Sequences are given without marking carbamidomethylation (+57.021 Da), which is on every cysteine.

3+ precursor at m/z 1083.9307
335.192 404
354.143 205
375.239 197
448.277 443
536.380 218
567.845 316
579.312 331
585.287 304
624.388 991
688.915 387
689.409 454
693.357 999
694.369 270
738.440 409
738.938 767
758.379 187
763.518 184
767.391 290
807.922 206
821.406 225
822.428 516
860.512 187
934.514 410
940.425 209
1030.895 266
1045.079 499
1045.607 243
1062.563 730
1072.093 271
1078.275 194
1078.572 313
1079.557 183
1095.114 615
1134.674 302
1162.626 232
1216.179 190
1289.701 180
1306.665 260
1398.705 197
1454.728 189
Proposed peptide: LPLIVVQEELIEVLEENQVQLQNMLTSK - 0.90
Modifications: none; Monoisotopic mass: 3248.7578 Da; Bond coverage: 11 of 27; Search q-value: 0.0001; Observed mass: 3248.770 Da
Peak annotations: 335.192: y3, 448.277: y4, 536.380: b5, 579.312: y5, 693.357: y6, 758.379: y13-NH3++, 763.518: b7, 821.406: y7, 934.514: y8, 1062.563: y9, 1134.674: b10, 1289.701: y11, 1398.705: y24-NH3++

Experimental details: The sample was obtained from Adineta vaga. Sample details: material: whole animal soluble protein extract. Protease used: trypsin. Recorded on timsTOF Pro.